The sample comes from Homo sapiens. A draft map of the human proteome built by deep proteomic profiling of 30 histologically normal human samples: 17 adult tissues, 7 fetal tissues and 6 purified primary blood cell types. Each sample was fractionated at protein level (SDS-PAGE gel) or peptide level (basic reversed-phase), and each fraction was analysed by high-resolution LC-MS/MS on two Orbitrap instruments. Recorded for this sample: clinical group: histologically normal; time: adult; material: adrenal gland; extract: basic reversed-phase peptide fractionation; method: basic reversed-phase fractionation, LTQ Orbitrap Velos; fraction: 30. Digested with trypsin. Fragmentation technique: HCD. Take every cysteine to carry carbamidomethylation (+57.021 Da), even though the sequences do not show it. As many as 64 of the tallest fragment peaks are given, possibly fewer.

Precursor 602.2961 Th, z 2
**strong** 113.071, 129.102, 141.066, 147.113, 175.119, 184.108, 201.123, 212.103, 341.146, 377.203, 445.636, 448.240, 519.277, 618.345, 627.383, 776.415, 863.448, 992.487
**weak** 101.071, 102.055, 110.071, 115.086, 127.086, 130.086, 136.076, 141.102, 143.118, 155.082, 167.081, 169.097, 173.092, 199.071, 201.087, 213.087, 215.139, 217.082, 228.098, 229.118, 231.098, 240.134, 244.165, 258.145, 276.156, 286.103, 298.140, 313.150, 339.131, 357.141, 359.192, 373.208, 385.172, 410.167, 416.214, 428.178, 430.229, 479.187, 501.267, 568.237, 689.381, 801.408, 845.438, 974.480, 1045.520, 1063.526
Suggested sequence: (carb)-PAESSAVAATEK (99%)
Modifications: carbamylation on the N-terminus | Formula: C49H82N14O21 | Monoisotopic mass: 1202.5779 Da | Error: -0.2 ppm | Intensity explained: 74% | Precursor neutral mass: 1202.578 Da | Residues the ladder does not order: none
Annotation: [(147.113, "y1"), (276.156, "y2"), (377.203, "y3"), (448.240, "y4"), (519.277, "y5"), (618.345, "y6"), (689.381, "y7"), (776.415, "y8"), (863.448, "y9"), (992.487, "y10"), (1063.526, "y11"), (141.066, "b1"), (212.103, "b2"), (341.146, "b3"), (428.178, "b4"), (129.102, "y1-H2O"), (130.086, "y1-NH3"), (258.145, "y2-H2O"), (359.192, "y3-H2O"), (430.229, "y4-H2O"), (501.267, "y5-H2O"), (845.438, "y9-H2O"), (974.480, "y10-H2O"), (1045.520, "y11-H2O"), (410.167, "b4-H2O"), (568.237, "b6-H2O"), (113.071, "a1"), (184.108, "a2"), (313.150, "a3"), (155.082, "internal AT-H2O"), (173.092, "internal AT"), (199.071, "internal ES-H2O"), (201.087, "internal AE"), (213.087, "internal TE-H2O"), (217.082, "internal ES"), (231.098, "internal TE"), (102.055, "imm(E)")]